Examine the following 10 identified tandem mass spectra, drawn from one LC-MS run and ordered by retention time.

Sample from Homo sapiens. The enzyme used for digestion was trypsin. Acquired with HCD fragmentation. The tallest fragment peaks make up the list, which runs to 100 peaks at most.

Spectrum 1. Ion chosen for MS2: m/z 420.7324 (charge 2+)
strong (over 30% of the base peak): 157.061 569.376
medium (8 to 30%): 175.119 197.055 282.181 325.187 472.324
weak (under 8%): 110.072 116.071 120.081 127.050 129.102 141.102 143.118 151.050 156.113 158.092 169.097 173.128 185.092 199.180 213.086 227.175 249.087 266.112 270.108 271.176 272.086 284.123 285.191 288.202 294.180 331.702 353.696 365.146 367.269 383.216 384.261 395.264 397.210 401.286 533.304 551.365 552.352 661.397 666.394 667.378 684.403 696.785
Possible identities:
1. [Acetyl]-GGDPALIR, probability 0.99
Modifications: acetylation on the N-terminus; Chemical formula: C36H61N11O12; Protein match: Serine--tRNA ligase, cytoplasmic (SARS1, P49591); Taxon: Homo sapiens; Residues the ladder does not order: G1-G2
Fragment ions:
internal PA-CO: 141.102
b2: 157.061
y1-NH3: 158.092
internal PA: 169.097
y1: 175.119
internal DP-CO: 185.092
internal LI-CO: 199.180
internal DP: 213.086
internal LI: 227.175
internal GDP: 270.108
y2-NH3: 271.176
b3: 272.086
internal PAL: 282.181
internal DPA: 284.123
y5^2: 285.191
y2: 288.202
y3-NH3: 384.261
internal PALI: 395.264
internal DPAL: 397.210
y3: 401.286
y4: 472.324
y5-NH3: 552.352
y5: 569.376
y6-H2O: 666.394
y6-NH3: 667.378
y6: 684.403

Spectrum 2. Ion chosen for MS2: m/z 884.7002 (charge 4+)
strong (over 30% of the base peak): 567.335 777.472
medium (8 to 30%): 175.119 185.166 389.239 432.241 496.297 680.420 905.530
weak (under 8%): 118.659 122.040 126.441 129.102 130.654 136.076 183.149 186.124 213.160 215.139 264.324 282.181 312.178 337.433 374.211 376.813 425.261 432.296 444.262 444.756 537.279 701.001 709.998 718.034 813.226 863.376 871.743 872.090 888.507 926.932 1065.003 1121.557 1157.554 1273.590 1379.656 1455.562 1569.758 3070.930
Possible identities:
1. VIGKGSEKSDDNSYDEKYLIATSEQPIAALHR picked at isotope +1, probability 0.90
Modifications: none; Chemical formula: C153H244N42O54; Protein match: Serine--tRNA ligase, cytoplasmic (SARS1, P49591); Taxon: Homo sapiens; Residues the ladder does not order: V1-I2, G3-K17, Y18-L19, I20-E24
Fragment ions:
imm Y: 136.076
y1: 175.119
a2: 185.166
internal GK: 186.124
b2: 213.160
internal PIA: 282.181
y2: 312.178
y7^2: 389.239
y3: 425.261
y8-NH3^2: 444.756
y4: 496.297
y5: 567.335
y6: 680.420
y7: 777.472
y8-NH3: 888.507
y8: 905.530
b17^2: 926.932
b19^2: 1065.003
b25^2: 1379.656

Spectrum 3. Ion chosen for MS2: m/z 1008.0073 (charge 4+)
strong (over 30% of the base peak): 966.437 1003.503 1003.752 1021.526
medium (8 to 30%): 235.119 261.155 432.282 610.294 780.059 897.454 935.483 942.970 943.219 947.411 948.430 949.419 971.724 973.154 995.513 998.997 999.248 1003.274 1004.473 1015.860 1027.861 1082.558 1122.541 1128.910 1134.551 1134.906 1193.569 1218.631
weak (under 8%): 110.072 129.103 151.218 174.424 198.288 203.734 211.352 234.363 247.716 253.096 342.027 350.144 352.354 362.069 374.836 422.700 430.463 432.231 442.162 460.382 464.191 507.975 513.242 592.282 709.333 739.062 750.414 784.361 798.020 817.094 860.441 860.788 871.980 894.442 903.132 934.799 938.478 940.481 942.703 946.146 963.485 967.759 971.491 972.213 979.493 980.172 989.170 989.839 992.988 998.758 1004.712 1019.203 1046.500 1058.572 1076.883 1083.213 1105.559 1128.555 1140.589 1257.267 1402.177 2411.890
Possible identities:
1. QEVGSHGRDTRGIFRVHQFEKIEQFVYSSPHDNK picked at isotope +1, probability 0.90
Modifications: none; Chemical formula: C177H267N55O54; Protein match: Serine--tRNA ligase, cytoplasmic (SARS1, P49591); Taxon: Homo sapiens; Residues the ladder does not order: Q1-D9, T10-E23, H31-D32, N33-K34
Fragment ions:
imm H: 110.072
y1-H2O: 129.103
y2: 261.155
internal PHD: 350.144
internal PHDN: 464.191
y4: 513.242
y5-H2O: 592.282
y5: 610.294
y7: 784.361
b23^3: 903.132
b9-H2O: 948.430
b9-NH3: 949.419
b9: 966.437
precursor-NH3^4: 1003.503
precursor-NH3^4 13C: 1003.752
y25^3: 1021.526
b26^3: 1027.861
y9: 1046.500
y10: 1193.569

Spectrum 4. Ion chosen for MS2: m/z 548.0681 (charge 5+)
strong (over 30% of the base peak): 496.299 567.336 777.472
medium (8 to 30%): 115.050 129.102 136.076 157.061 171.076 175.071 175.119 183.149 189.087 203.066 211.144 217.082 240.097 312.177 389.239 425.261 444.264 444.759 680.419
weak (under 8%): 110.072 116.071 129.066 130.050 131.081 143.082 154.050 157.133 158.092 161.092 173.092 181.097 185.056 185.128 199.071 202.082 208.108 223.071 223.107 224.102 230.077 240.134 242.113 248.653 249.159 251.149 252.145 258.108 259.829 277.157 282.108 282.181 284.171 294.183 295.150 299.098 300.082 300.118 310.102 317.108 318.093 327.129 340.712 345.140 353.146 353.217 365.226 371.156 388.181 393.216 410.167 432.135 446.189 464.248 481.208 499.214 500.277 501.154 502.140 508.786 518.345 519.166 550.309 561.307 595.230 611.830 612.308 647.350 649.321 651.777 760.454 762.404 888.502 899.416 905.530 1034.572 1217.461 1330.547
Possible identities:
1. SDDNSYDEKYLIATSEQPIAALHR, probability 0.99
Modifications: none; Chemical formula: C118H182N32O43; Protein match: Serine--tRNA ligase, cytoplasmic (SARS1, P49591); Taxon: Homo sapiens; Residues the ladder does not order: S1-D2, Y6-Y10
Fragment ions:
imm H: 110.072
imm Y: 136.076
internal AA: 143.082
internal IA-CO: 157.133
y1-NH3: 158.092
internal TS-CO: 161.092
internal TS-H2O: 171.076
internal AT: 173.092
a2: 175.071
y1: 175.119
internal PI-CO: 183.149
b2-H2O: 185.056
internal IA: 185.128
internal TS: 189.087
internal SE-H2O: 199.071
internal NS: 202.082
b2: 203.066
internal PI: 211.144
internal SE: 217.082
internal DN: 230.077
internal EQ-H2O: 240.097
y4^2: 248.653
internal LH: 251.149
internal EQ: 258.108
y7^3: 259.829
internal PIA: 282.181
y5^2: 284.171
y2-NH3: 295.150
internal DNS-H2O: 299.098
b3-H2O: 300.082
y2: 312.177
internal DNS: 317.108
b3: 318.093
internal SEQ-H2O: 327.129
y6^2: 340.712
internal SEQ: 345.140
internal PIAA: 353.217
y7^2: 389.239
y3: 425.261
b4: 432.135
y8-NH3^2: 444.759
internal TSEQ: 446.189
y4: 496.299
b5-H2O: 501.154
b5-NH3: 502.140
y9-H2O^2: 508.786
b5: 519.166
y5-NH3: 550.309
y10^2: 561.307
y5: 567.336
y11^2: 611.830
y12^2: 647.350
y6: 680.419
y7: 777.472
y8-NH3: 888.502
y8: 905.530
y9: 1034.572
b10: 1217.461
b11: 1330.547

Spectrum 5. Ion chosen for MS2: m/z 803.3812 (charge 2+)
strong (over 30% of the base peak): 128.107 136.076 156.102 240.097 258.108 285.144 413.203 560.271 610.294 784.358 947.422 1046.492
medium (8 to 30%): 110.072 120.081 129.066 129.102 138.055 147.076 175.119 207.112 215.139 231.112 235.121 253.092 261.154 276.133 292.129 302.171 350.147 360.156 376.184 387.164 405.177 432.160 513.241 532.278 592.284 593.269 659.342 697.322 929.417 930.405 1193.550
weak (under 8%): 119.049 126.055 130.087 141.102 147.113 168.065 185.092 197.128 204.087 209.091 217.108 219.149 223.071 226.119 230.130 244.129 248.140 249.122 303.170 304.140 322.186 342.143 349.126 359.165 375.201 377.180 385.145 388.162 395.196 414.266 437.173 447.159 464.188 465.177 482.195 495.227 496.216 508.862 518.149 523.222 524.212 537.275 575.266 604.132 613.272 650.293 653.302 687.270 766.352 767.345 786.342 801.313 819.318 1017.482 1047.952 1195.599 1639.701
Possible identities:
1. [Acetyl]-IEQFVYSSPHDNK, probability 0.99
Modifications: acetylation on the N-terminus; Chemical formula: C72H104N18O24; Protein match: Serine--tRNA ligase, cytoplasmic (SARS1, P49591); Taxon: Homo sapiens; Residues the ladder does not order: none
Fragment ions:
imm H: 110.072
imm F: 120.081
a1: 128.107
y1-H2O: 129.102
y1-NH3: 130.087
imm Y: 136.076
y1: 147.113
b1: 156.102
internal SP: 185.092
internal PH: 235.121
internal EQ-H2O: 240.097
y2-NH3: 244.129
internal QF-CO: 248.140
internal HD: 253.092
internal EQ: 258.108
y2: 261.154
internal QF: 276.133
b2: 285.144
internal PHD: 350.147
internal QFV: 375.201
y3: 376.184
internal EQF-H2O: 387.164
b3-H2O: 395.196
internal EQF: 405.177
b3: 413.203
internal PHDN: 464.188
y4-H2O: 495.227
y4-NH3: 496.216
y4: 513.241
a4: 532.278
b4: 560.271
y5-H2O: 592.284
y5-NH3: 593.269
y5: 610.294
b5: 659.342
y6: 697.322
y7-H2O: 766.352
y7: 784.358
y8-H2O: 929.417
y8: 947.422
y9: 1046.492
y10: 1193.550

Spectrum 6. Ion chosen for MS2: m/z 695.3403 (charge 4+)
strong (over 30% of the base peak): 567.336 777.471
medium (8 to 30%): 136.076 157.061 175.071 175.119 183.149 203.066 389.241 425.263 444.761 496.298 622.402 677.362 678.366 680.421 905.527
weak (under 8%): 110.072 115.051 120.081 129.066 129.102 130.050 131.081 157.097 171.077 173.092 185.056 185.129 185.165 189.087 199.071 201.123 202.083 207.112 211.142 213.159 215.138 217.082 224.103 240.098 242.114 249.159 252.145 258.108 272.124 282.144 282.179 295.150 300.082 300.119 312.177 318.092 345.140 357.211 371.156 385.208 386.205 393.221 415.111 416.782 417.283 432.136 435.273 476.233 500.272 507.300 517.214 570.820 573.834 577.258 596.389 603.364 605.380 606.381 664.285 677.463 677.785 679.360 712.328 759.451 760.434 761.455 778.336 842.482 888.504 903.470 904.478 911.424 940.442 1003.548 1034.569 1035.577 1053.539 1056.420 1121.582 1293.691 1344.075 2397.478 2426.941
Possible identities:
1. SDDNSYDEK[Acetyl]YLIATSEQPIAALHR, probability 0.90
Modifications: acetylation on K9; Chemical formula: C120H184N32O44; Protein match: Serine--tRNA ligase, cytoplasmic (SARS1, P49591); Taxon: Homo sapiens; Residues the ladder does not order: S1-D2, S5-Y10, A13-S15
Fragment ions:
imm H: 110.072
imm Y: 136.076
internal TS-H2O: 171.077
internal AT: 173.092
a2: 175.071
y1: 175.119
internal PI-CO: 183.149
b2-H2O: 185.056
internal IA: 185.129
internal TS: 189.087
internal SE-H2O: 199.071
internal NS: 202.083
b2: 203.066
internal PI: 211.142
internal SE: 217.082
internal EQ-H2O: 240.098
internal EQ: 258.108
internal PIA: 282.179
y2-NH3: 295.150
b3-H2O: 300.082
y2: 312.177
b3: 318.092
internal SEQ: 345.140
y7^2: 389.241
b4-NH3: 415.111
y3: 425.263
b4: 432.136
y8-NH3^2: 444.761
y4: 496.298
y5: 567.336
internal PIAALH: 603.364
b11-H2O^2: 677.785
y6: 680.421
y14^2: 760.434
y7: 777.471
y8-NH3: 888.504
y8: 905.527
y9: 1034.569
y9 13C: 1035.577
y19-H2O^2: 1121.582
y12: 1293.691

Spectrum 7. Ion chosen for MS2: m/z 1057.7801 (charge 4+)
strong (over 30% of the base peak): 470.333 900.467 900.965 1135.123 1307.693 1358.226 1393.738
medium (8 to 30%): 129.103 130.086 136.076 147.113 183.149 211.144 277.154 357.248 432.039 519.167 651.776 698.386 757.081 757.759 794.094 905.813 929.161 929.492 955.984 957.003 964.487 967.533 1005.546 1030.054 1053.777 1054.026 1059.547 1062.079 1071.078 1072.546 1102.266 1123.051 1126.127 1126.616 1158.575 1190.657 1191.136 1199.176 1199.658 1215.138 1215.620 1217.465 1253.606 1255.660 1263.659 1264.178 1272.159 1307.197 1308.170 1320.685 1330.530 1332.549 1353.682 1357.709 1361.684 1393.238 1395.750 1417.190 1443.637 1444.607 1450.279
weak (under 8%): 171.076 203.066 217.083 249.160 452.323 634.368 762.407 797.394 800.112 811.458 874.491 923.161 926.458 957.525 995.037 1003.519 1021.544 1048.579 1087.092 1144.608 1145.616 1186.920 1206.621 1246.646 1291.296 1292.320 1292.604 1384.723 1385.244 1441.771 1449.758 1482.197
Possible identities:
1. SDDNSYDEKYLIATSEQPIAALHRDEWLRPEDLPIK, probability 0.90
Modifications: none; Chemical formula: C187H287N49O63; Protein match: Serine--tRNA ligase, cytoplasmic (SARS1, P49591); Taxon: Homo sapiens; Residues the ladder does not order: S1-D2, D3-S5, Y6-D7, E8-Y10, P18-I19, A20-D25, E26-R29, P30-D32, P34-I35
Fragment ions:
y1-H2O: 129.103
y1-NH3: 130.086
imm Y: 136.076
y1: 147.113
b2: 203.066
y3: 357.248
y4-H2O: 452.323
y4: 470.333
b5: 519.167
y11^2: 698.386
y19^3: 757.081
y7: 811.458
y24^3: 929.161
y24^3 13C: 929.492
y17-NH3^2: 1021.544
y17^2: 1030.054
y19-H2O^2: 1126.127
y19-NH3^2: 1126.616
y19^2: 1135.123
y29^3: 1144.608
y20-NH3^2: 1190.657
y20^2: 1199.176
b10: 1217.465
b32^3: 1253.606
y21^2: 1263.659
b33^3: 1291.296
y22^2: 1307.197
y22^2 13C: 1307.693
b11: 1330.530
y23^2: 1357.709
y24-NH3^2: 1384.723
y24^2: 1393.238
y24^2 13C: 1393.738
y11: 1395.750
b25^2: 1417.190
b12: 1443.637
y25^2: 1449.758

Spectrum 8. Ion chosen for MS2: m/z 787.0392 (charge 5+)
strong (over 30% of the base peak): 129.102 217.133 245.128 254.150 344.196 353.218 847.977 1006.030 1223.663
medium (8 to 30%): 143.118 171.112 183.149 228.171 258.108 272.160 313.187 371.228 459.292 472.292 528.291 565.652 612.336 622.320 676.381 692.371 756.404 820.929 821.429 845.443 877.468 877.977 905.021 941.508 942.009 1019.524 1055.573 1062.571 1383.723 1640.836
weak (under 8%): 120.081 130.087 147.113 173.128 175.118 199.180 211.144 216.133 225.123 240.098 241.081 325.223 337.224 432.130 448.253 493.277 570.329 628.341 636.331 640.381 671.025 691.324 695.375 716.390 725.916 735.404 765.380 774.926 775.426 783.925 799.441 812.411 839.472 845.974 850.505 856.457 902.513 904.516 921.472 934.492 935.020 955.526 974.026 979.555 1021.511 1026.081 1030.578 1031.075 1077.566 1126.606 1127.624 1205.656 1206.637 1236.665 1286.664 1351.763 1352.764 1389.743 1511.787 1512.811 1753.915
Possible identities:
1. GITVPEKLKEFM[Oxidation]PPGLQELIPFVKPAPIEQEPSKK, probability 0.99
Modifications: oxidation on M12; Chemical formula: C183H296N42O51S; Protein match: Serine--tRNA ligase, cytoplasmic (SARS1, P49591); Taxon: Homo sapiens; Residues the ladder does not order: G1-I2, P5-M12, P13-G15, L16-Q17, P27-I28, Q30-E31, P32-K34
Fragment ions:
imm F: 120.081
y1-H2O: 129.102
y1-NH3: 130.087
a2: 143.118
y1: 147.113
b2: 171.112
internal IP-CO: 183.149
internal IP: 211.144
internal SK: 216.133
internal PF-CO: 217.133
internal VK: 228.171
internal QE-H2O: 240.098
internal PF: 245.128
b3-H2O: 254.150
internal QE: 258.108
b3: 272.160
internal PSK: 313.187
internal VKP: 325.223
internal PFV: 344.196
b4-H2O: 353.218
b4: 371.228
y4: 459.292
internal PFVK: 472.292
internal PPGLQ: 493.277
y9^2: 528.291
y15^3: 565.652
y5-H2O: 570.329
y11^2: 612.336
internal PPGLQE: 622.320
internal PAPIEQ: 636.331
internal PFVKPA: 640.381
b18^3: 671.025
y12^2: 676.381
b12^2: 695.375
y6: 716.390
y13^2: 725.916
y14^2: 799.441
b15^2: 820.929
b15^2 13C: 821.429
y7: 845.443
y15^2: 847.977
y16^2: 904.516
b17^2: 941.508
b17^2 13C: 942.009
b18^2: 1006.030
y9: 1055.573
b19^2: 1062.571
y10: 1126.606
y11-H2O: 1205.656
y11-NH3: 1206.637
y11: 1223.663
y12: 1351.763
b12: 1389.743

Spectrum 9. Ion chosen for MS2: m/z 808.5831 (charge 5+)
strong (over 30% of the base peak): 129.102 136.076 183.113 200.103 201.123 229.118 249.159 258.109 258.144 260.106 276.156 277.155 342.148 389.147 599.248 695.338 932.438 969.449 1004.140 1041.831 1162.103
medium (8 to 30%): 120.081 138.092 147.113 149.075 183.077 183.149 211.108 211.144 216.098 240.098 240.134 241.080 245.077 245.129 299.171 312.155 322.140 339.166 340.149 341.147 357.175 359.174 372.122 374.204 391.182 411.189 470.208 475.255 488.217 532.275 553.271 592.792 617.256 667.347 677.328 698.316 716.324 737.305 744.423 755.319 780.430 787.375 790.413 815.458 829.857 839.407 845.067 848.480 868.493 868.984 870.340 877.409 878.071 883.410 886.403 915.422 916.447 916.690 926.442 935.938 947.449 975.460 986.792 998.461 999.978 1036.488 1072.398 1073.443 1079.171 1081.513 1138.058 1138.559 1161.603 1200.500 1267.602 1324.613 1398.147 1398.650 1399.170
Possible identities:
1. EVMQEVAQLSQFDEELYKVIGKGSEKSDDNSYDEK picked at isotope +1, probability 0.90
Modifications: none; Chemical formula: C173H269N43O66S; Protein match: Serine--tRNA ligase, cytoplasmic (SARS1, P49591); Taxon: Homo sapiens; Residues the ladder does not order: E1-V2, M3-Q4, A7-Q8, S10-Q11, G21-K22, G23-E25, S27-D28, N30-Y32
Fragment ions:
imm F: 120.081
y1-H2O: 129.102
imm Y: 136.076
y1: 147.113
internal AQ: 200.103
a2: 201.123
b2-H2O: 211.108
internal SQ: 216.098
b2: 229.118
internal QE-H2O: 240.098
internal DE: 245.077
internal LY-CO: 249.159
internal QE: 258.109
y2-H2O: 258.144
internal MQ: 260.106
y2: 276.156
internal LY: 277.155
internal VAQ: 299.171
internal QEV-H2O: 339.166
b3-H2O: 342.148
internal QEV: 357.175
internal VMQ: 359.174
internal MQE: 389.147
y3: 391.182
b4-H2O: 470.208
b4: 488.217
b5-H2O: 599.248
b5: 617.256
b6-H2O: 698.316
b6: 716.324
y13^2: 737.305
y6: 755.319
y15^2: 829.857
y22^3: 845.067
y7: 870.340
y23^3: 883.410
y16^2: 886.403
b8: 915.422
y24^3: 932.438
y17^2: 935.938
y18^2: 999.978
y26^3: 1004.140
y27^3: 1041.831
y9: 1072.398
y19^2: 1081.513
y20^2: 1138.058
y20^2 13C: 1138.559
y10: 1200.500
y23^2: 1324.613
y24^2: 1398.147
y24^2 13C: 1398.650

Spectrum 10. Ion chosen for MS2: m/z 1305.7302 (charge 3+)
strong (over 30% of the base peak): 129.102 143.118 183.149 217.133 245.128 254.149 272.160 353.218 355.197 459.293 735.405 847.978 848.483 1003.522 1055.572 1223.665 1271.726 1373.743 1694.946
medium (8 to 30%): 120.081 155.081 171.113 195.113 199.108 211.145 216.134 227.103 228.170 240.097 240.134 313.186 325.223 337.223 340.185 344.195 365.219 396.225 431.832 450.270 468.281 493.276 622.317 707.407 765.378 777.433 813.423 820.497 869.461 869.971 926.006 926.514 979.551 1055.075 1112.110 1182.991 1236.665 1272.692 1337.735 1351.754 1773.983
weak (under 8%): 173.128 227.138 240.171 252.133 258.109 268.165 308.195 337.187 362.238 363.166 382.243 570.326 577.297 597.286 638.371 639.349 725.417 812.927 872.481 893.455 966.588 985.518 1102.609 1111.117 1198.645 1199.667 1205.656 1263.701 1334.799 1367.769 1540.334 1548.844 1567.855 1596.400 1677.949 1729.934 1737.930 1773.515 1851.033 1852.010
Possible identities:
1. GITVPEKLKEFMPPGLQELIPFVKPAPIEQEPSKK, probability 0.90
Modifications: none; Chemical formula: C183H296N42O50S; Protein match: Serine--tRNA ligase, cytoplasmic (SARS1, P49591); Taxon: Homo sapiens; Residues the ladder does not order: G1-I2, V4-P5, E6-K7, L8-K9, E10-M12, G15-I20, P21-V23, P25-A26, P27-E31, S33-K35
Fragment ions:
imm F: 120.081
y1-H2O: 129.102
a2: 143.118
internal PG: 155.081
b2: 171.113
internal IP-CO: 183.149
internal PP: 195.113
internal PE-CO: 199.108
internal IP: 211.145
internal SK: 216.134
internal PF-CO: 217.133
internal PE: 227.103
internal VK: 228.170
internal QE-H2O: 240.097
internal PF: 245.128
internal PPG: 252.133
b3-H2O: 254.149
internal QE: 258.109
internal PGL: 268.165
b3: 272.160
internal PSK: 313.186
internal VKP: 325.223
internal PEK-H2O: 337.187
internal PIE: 340.185
internal PFV: 344.195
b4-H2O: 353.218
internal PEK: 355.197
y3: 362.238
internal PPGL: 365.219
internal PGLQ: 396.225
b5-H2O: 450.270
y4: 459.293
b5: 468.281
internal PPGLQ: 493.276
y5-H2O: 570.326
internal PIEQE: 597.286
internal PPGLQE: 622.317
b7-H2O: 707.407
b7: 725.417
b8-H2O: 820.497
y15^2: 847.978
b9: 966.588
y9: 1055.572
b20-NH3^2: 1102.609
b20^2: 1111.117
y11-H2O: 1205.656
y11: 1223.665
y23^2: 1271.726
y12: 1351.754
b12: 1373.743
b14: 1567.855
y15: 1694.946